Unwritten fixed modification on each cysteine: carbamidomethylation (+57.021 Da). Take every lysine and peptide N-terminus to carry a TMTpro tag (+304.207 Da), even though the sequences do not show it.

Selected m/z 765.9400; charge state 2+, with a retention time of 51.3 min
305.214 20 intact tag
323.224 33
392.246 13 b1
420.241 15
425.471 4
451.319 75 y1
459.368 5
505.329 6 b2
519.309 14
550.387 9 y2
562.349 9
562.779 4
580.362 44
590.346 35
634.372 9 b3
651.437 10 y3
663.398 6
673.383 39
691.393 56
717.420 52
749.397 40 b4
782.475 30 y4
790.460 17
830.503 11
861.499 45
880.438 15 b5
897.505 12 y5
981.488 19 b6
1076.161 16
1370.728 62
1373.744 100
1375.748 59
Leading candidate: SIEDMTVK
Assignment confidence: secure
Not ruled out: none
Modifications: only the fixed ones; Precursor mass error: +2.2 ppm; Bonds covered: 7 of 7; Protein match: CAP-Gly domain-containing linker protein 1 (CLIP1, P30622); Location: 978-985; Precursor neutral mass: 1529.865 Da; Residues the ladder does not order: none

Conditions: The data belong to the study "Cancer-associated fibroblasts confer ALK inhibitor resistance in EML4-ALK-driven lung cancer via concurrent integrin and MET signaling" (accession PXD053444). Organism: Homo sapiens. Sample conditions: run type: fraction series; extract: whole proteome (no phospho-enrichment); tmt channels: vehicle (DMSO) or ALK inhibitor (AL1), monoculture or coculture with fibroblasts, 4 replicates each; fraction: 14. The digest was prepared with trypsin. Spectra from Q Exactive.